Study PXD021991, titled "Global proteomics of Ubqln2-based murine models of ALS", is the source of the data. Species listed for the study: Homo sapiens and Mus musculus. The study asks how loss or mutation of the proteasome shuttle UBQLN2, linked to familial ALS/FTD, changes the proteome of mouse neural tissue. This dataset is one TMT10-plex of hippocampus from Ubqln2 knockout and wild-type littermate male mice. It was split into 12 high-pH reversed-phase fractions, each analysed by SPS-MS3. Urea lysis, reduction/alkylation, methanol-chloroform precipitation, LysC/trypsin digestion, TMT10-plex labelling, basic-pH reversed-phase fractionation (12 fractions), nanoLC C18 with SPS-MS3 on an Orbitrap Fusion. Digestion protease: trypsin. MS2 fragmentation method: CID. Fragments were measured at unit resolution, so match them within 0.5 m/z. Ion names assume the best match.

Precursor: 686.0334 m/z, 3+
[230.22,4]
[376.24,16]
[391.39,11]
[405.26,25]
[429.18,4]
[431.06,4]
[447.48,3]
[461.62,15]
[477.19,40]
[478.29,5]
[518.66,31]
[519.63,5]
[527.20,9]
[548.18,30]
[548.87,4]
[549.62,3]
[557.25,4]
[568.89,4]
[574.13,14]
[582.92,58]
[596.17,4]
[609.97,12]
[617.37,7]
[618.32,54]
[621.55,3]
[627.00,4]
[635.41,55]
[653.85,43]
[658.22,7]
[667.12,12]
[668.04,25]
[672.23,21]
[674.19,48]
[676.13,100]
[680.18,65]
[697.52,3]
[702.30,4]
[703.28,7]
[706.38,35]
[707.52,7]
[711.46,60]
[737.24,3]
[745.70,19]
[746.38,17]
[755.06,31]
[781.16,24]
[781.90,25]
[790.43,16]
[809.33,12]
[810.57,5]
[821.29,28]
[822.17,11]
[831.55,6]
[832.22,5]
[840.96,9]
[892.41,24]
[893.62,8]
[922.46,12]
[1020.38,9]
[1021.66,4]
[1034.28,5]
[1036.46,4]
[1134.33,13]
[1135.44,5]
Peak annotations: 376.24 (y1 +K[TMT6plex]), 477.19 (y2 +T), 548.18 (y3 +A), 635.41 (y4 +S), 706.38 (y5 +A), 821.29 (y6 +D), 892.41 (y7 +A), 1020.38 (y8 +Q), 429.18 (b2 +[TMT6plex]-AQ), 557.25 (b3 +Q), 672.23 (b4 +D), 809.33 (b5 +H), 405.26 (b5²⁺), 922.46 (b6 +L), 461.62 (b6²⁺), 1036.46 (b7 +N), 518.66 (b7²⁺), 582.92 (b8²⁺ +Q), 618.32 (b9²⁺ +A), 676.13 (b10²⁺ +D), 711.46 (b11²⁺ +A), 755.06 (b12²⁺ +S), 790.43 (b13²⁺ +A), 840.96 (b14²⁺ +T), 617.37 (y4-H2O), 702.30 (b11-H2O²⁺), 745.70 (b12-H2O²⁺), 680.18 (p-H2O³⁺), 478.29 (y2 isotope), 707.52 (y5 isotope), 822.17 (y6 isotope)
Top candidate: [TMT6plex]-AQQDHLNQADASATK[TMT6plex]
Probability: 0.99
Lower-ranked matches: none close
Modified residues: a TMT 6/10/11-plex tag on the N-terminus and a TMT 6/10/11-plex tag on K15; Monoisotopic mass: 2055.0751 Da; Error: +1.6 ppm; Matched intensity: 70%; Organism: Mus musculus; Precursor neutral mass: 2055.078 Da; Order taken from the database: A1-Q2